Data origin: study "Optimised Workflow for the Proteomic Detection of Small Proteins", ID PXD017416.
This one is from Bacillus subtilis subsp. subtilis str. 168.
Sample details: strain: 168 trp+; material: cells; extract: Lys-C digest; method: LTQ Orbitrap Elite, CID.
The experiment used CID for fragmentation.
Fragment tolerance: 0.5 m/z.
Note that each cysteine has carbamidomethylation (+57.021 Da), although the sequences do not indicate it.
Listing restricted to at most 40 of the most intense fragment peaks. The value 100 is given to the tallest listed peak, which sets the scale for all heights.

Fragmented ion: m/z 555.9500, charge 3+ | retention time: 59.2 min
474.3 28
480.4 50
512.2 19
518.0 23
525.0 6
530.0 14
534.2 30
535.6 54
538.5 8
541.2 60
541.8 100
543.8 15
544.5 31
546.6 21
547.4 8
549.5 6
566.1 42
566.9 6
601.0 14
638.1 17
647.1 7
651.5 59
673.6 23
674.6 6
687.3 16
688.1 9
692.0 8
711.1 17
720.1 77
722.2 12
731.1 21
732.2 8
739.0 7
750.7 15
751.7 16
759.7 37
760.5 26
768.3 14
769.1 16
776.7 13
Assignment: [Carbamyl]-ALHTYRQYIQSDK
Posterior probability: 75%
Neutral mass: 1664.828 Da
Assignments: [(601.0, "y9^2"), (651.5, "y10^2"), (720.1, "y11^2"), (480.4, "y11^3"), (776.7, "y12^2")]